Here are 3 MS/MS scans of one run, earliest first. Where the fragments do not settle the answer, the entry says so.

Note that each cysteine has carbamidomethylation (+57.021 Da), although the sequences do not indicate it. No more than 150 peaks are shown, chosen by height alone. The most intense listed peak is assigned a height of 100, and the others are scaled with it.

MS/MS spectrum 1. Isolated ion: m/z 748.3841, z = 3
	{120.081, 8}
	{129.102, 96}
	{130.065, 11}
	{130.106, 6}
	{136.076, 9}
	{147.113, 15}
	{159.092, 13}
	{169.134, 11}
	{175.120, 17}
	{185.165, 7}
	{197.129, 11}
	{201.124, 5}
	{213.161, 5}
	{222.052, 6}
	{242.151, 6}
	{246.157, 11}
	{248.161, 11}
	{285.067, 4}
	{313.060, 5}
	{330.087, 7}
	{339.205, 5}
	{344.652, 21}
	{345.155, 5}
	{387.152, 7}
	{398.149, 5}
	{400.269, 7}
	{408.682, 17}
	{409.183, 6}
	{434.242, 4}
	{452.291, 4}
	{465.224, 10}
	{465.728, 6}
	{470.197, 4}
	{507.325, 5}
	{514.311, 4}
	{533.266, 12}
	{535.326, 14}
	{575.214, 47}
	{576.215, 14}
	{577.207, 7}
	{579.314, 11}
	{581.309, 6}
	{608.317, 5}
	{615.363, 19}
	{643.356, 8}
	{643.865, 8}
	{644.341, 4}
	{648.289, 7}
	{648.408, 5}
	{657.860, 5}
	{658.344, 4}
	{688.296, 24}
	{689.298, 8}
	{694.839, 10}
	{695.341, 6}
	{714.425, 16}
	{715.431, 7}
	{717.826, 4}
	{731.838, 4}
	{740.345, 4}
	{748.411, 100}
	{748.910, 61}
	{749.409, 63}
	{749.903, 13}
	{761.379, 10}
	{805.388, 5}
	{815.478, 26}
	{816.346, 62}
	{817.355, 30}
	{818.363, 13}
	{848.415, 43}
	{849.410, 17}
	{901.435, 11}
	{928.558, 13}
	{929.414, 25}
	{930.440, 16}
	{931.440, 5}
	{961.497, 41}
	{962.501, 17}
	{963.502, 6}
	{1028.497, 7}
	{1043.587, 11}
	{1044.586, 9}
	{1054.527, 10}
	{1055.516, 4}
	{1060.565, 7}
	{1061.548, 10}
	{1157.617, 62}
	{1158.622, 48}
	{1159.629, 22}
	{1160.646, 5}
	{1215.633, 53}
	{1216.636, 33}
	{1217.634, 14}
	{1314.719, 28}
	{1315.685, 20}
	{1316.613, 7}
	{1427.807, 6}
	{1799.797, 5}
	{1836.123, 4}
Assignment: M[Oxidation]TAGTN[Ammonia-loss]IQIVGDDLTVTNPKR
Est. probability: 0.65
Annotated peaks:
- y1, 175.120
- y3, 400.269
- y4, 514.311
- y5, 615.363
- y6, 714.425
- y7, 815.478
- y8, 928.558
- y9, 1043.587
- y11, 1215.633
- y11²⁺, 608.317
- y12, 1314.719
- y12²⁺, 657.860
- y13, 1427.807
- b6, 575.214
- b7, 688.296
- b8, 816.346
- b10, 1028.497
- internal-VGDD, 387.152
- b6 13C, 576.215
- b7 13C, 689.298
- y6 13C, 715.431
- b8 13C, 817.355
- b8 13C2, 818.363
- y9 13C, 1044.586
- y11 13C, 1216.636
- y11 13C2, 1217.634

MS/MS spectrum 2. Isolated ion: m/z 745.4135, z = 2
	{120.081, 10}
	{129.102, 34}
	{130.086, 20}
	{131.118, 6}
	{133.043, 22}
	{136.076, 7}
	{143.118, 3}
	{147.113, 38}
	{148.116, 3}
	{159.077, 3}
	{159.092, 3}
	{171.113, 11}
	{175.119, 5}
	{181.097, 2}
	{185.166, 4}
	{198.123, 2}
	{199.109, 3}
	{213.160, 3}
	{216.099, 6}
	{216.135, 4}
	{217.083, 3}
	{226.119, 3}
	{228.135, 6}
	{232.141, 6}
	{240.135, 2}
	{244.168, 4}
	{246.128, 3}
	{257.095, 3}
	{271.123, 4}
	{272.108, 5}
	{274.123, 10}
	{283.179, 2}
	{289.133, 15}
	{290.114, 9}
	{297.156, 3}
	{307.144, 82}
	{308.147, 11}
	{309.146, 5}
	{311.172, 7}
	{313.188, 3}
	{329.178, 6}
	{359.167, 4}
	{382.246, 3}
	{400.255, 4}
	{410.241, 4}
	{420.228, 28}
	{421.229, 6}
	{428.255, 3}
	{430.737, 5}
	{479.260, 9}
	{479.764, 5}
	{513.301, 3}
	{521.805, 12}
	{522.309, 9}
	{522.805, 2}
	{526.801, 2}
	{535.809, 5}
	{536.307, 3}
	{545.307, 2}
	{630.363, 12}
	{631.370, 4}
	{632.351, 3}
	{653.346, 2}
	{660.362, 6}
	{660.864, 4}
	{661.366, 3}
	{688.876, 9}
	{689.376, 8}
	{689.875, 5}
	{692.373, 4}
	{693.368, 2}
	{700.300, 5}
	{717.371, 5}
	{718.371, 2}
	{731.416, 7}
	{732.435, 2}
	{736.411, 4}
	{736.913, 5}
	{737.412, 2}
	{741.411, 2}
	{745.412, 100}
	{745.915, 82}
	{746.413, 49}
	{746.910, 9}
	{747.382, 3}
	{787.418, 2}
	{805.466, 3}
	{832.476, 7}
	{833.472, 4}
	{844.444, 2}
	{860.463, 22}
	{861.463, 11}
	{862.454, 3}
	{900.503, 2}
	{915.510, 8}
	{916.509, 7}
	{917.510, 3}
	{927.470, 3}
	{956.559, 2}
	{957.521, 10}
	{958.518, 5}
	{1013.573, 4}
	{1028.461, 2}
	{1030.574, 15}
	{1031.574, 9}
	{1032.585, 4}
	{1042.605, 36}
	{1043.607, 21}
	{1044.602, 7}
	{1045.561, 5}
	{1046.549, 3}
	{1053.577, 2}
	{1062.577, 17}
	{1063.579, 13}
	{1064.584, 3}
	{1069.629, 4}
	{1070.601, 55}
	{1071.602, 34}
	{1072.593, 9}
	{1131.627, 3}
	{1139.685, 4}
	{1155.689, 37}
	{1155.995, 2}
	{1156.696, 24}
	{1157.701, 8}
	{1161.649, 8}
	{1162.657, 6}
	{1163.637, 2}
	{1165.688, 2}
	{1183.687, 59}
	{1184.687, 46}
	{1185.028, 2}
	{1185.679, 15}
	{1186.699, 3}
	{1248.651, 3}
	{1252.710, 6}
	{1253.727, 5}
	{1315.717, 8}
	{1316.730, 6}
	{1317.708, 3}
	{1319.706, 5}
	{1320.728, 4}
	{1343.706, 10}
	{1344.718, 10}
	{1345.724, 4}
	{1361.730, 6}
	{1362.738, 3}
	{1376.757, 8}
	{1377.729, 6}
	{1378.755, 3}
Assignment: LGGTVFREPILCK
Est. probability: 0.99
Modifications: only the fixed ones
Theoretical neutral mass: 1488.8123 Da
Error: +0.1 ppm
Matched intensity: 80%
Bond coverage: 12 of 12
Specificity: one end was not made by the enzyme
Annotated peaks:
- y1, 147.113
- y2, 307.144
- y3, 420.228
- y5, 630.363
- y7, 915.510
- y8, 1062.577
- y9, 1161.649
- y11, 1319.706
- y11²⁺, 660.362
- y12, 1376.757
- y12²⁺, 688.876
- b2, 171.113
- b3, 228.135
- b4, 329.178
- b5, 428.255
- b7, 731.416
- b8, 860.463
- b8²⁺, 430.737
- b9, 957.521
- b9²⁺, 479.260
- b10, 1070.601
- b10²⁺, 535.809
- b11, 1183.687
- b12, 1343.706
- y1-H2O, 129.102
- y1-NH3, 130.086
- y2-H2O, 289.133
- y2-NH3, 290.114
- y8-NH3, 1045.561
- b4-H2O, 311.172
- b5-H2O, 410.241
- b10-NH3, 1053.577
- b10-H2O²⁺, 526.801
- b11-H2O, 1165.688
- a2, 143.118
- a5, 400.255
- a10, 1042.605
- a11, 1155.689
- a12, 1315.717
- parent-H2O²⁺, 736.411
- parent-NH3²⁺, 736.913
- parent²⁺, 745.412
- internal-GT, 159.077
- internal-GGT, 216.099
- internal-LC-CO, 246.128
- internal-LC, 274.123
- imm F, 120.081
- imm C(cam), 133.043
- y1 13C, 148.116
- y2 13C, 308.147
- y3 13C, 421.229
- b9²⁺ 13C, 479.764
- b10²⁺ 13C, 536.307
- y5 13C, 631.370
- y11²⁺ 13C, 660.864
- y11²⁺ 13C2, 661.366
- y12²⁺ 13C, 689.376
- y12²⁺ 13C2, 689.875
- parent-NH3²⁺ 13C, 737.412
- parent²⁺ 13C, 745.915
- parent²⁺ 13C2, 746.413
- parent²⁺ 13C3, 746.910
- b8 13C, 861.463
- y7 13C, 916.509
- y7 13C2, 917.510
- b9 13C, 958.518
- a10 13C, 1043.607
- a10 13C2, 1044.602
- y8 13C, 1063.579
- y8 13C2, 1064.584
- b10 13C, 1071.602
- a11 13C, 1156.696
- a11 13C2, 1157.701
- y9 13C, 1162.657
- b11 13C, 1184.687
- a12 13C, 1316.730
- b12 13C, 1344.718
- b12 13C2, 1345.724

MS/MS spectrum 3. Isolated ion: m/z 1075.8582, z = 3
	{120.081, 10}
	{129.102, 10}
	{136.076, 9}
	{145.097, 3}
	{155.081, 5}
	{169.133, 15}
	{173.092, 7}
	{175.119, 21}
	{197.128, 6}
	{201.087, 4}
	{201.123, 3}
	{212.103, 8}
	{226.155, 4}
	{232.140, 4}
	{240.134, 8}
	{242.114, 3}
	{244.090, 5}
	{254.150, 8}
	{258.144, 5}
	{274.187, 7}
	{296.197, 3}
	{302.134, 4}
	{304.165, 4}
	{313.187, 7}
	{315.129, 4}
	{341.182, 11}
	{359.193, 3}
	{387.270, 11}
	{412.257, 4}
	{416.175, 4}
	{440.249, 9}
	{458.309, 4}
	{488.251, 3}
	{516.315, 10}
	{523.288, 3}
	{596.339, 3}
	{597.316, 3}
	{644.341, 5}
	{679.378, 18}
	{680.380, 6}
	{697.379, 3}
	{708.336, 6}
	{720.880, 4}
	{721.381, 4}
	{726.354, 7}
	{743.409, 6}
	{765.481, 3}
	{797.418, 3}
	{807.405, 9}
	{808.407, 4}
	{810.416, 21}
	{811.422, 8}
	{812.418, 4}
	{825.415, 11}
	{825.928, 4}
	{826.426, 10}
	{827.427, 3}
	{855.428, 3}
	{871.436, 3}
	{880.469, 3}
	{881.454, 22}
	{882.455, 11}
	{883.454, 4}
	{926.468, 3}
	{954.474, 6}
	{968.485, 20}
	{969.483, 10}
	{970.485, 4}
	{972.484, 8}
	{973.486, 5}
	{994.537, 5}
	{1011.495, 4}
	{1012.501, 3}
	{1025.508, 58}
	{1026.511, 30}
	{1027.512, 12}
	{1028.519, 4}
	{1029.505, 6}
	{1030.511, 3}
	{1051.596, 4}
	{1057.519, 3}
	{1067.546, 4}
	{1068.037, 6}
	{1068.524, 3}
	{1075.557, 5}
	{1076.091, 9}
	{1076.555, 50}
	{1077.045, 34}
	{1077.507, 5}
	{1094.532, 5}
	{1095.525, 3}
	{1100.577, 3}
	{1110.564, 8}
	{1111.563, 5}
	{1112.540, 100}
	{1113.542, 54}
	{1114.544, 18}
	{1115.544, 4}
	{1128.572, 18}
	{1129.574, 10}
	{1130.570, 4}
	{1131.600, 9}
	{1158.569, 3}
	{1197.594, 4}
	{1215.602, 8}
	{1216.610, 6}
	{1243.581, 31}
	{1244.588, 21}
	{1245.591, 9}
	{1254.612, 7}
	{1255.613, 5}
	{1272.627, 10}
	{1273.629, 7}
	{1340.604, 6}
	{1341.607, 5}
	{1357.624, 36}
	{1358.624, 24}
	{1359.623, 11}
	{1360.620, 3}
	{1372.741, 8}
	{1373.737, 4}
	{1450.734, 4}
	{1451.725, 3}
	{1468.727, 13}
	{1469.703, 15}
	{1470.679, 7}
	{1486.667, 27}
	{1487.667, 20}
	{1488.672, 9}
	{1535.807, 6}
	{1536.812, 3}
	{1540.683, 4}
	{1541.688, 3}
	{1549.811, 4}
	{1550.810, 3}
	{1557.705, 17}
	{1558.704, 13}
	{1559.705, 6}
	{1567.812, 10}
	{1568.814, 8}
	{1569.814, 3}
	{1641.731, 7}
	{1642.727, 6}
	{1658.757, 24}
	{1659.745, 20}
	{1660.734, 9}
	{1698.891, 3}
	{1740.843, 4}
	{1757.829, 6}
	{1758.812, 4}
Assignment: ESEYGRVYAVSGP[Oxidation]VVTAEAMSGSAMYELVR with an M+1 precursor
Est. probability: 0.80
Not ruled out: ESEYGRVYAVSGPVVTAEAM[Oxidation]SGSAMYELVR with an M+1 precursor [0.10]
Annotated peaks for the leading candidate:
- y1, 175.119
- y2, 274.187
- y3, 387.270
- y4, 516.315
- y5, 679.378
- y6, 810.416
- y7, 881.454
- y8, 968.485
- y9, 1025.508
- y10, 1112.540
- y11, 1243.581
- y10-H2O, 1094.532
- internal-AVS-H2O, 240.134
- internal-AVS, 258.144
- internal-TAE, 302.134
- imm Y, 136.076
- y5 13C, 680.380
- y6 13C, 811.422
- y6 13C2, 812.418
- y7 13C, 882.455
- y7 13C2, 883.454
- y8 13C, 969.483
- y8 13C2, 970.485
- y9 13C, 1026.511
- y9 13C2, 1027.512
- y9 13C3, 1028.519
- y10 13C, 1113.542
- y10 13C2, 1114.544
- y10 13C3, 1115.544
- y11 13C, 1244.588
- y11 13C2, 1245.591

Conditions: Peptides were generated by digestion with trypsin. Instrument used: Q Exactive HF.